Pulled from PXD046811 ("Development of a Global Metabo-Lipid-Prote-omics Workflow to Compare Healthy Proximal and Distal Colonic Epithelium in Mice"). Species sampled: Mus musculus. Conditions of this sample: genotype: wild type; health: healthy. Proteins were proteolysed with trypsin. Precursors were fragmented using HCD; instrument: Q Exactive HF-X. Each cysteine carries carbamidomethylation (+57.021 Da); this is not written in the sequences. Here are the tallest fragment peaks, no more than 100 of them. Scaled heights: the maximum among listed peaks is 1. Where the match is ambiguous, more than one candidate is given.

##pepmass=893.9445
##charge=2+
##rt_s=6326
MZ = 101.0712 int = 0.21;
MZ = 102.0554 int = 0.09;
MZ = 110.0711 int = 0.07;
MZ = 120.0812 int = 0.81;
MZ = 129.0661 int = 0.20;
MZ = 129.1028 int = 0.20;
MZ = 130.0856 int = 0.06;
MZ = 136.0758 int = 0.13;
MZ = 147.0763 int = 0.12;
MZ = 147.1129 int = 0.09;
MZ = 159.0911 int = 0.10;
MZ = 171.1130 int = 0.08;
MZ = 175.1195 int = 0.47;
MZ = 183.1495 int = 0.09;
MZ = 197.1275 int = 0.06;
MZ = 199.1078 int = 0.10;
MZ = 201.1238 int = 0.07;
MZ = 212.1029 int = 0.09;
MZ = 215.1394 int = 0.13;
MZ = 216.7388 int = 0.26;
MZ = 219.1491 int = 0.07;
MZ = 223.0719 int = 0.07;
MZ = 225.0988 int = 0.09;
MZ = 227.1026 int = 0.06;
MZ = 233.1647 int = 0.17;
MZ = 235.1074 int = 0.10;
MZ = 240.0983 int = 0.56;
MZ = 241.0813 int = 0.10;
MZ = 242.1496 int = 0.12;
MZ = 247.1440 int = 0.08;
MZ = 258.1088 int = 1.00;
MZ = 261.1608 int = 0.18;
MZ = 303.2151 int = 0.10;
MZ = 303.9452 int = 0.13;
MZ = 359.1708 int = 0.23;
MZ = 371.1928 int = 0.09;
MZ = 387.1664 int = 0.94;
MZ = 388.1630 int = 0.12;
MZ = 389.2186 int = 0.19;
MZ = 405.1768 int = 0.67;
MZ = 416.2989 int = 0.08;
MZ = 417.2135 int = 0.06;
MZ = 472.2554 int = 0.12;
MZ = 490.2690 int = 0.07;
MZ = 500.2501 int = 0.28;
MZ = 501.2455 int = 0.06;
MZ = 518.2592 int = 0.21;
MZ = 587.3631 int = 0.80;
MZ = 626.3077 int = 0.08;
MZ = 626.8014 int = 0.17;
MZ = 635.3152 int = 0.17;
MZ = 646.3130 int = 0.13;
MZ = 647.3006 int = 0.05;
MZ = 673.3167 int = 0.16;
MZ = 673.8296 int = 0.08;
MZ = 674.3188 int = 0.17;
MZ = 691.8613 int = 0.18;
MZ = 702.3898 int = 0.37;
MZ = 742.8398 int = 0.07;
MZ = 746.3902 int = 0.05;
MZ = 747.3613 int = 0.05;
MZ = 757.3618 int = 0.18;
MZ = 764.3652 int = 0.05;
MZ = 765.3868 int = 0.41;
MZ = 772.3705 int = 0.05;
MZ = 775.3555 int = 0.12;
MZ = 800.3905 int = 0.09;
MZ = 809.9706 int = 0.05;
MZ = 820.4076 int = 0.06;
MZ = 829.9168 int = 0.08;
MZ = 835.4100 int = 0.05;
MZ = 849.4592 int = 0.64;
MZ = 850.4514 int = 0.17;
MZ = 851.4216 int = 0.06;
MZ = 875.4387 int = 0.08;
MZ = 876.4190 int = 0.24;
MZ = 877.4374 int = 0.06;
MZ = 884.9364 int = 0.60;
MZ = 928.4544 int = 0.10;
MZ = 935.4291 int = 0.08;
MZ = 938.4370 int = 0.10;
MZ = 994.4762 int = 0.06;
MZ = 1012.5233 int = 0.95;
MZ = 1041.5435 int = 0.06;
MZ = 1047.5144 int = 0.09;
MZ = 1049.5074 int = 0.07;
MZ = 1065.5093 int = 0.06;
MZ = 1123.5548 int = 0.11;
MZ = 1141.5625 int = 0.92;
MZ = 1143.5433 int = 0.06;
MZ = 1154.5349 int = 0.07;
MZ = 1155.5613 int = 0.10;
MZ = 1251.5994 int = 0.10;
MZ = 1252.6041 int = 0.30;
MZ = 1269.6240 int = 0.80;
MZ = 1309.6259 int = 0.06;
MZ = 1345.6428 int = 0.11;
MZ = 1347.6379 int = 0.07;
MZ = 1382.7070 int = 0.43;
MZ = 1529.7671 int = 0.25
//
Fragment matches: y1+ = 175.1195, y2+ = 303.2151, y3+ = 416.2989, y5+ = 587.3631, y6+ = 702.3898, y7+ = 849.4592, y8+ = 1012.5233, y9+ = 1141.5625, y10+ = 1269.6240, y10++ = 635.3152, y11+ = 1382.7070, y11++ = 691.8613, y12+ = 1529.7671, y12++ = 765.3868, b2+ = 258.1088, b3+ = 405.1768, b4+ = 518.2592, b5+ = 646.3130, b6+ = 775.3555, y9-H2O+ = 1123.5548, y10-NH3+ = 1252.6041, y10-H2O++ = 626.3077, y10-NH3++ = 626.8014, y13-H2O++ = 820.4076, b2-H2O+ = 240.0983, b2-NH3+ = 241.0813, b3-H2O+ = 387.1664, b4-H2O+ = 500.2501, a1+ = 102.0554, a4+ = 490.2690, precursor-H2O++ = 884.9364, internal FL-CO = 233.1647, internal LQ = 242.1496, internal FL = 261.1608, internal LQE = 371.1928, internal QFL = 389.2186, immonium Q = 101.0712, immonium F = 120.0812, immonium Y = 136.0758
Peptide call: EQFLQEYFDGNLKR (almost certain, 99%)
Molecular formula: C81H119N21O25; Calculated monoisotopic mass: 1785.8686 Da; Explained intensity: 70%; Bond coverage: 11 of 13; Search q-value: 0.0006; From protein: Protein disulfide-isomerase A3 (Pdia3, P27773); Species: Mus musculus; Order taken from the database: E1-Q2, G10-N11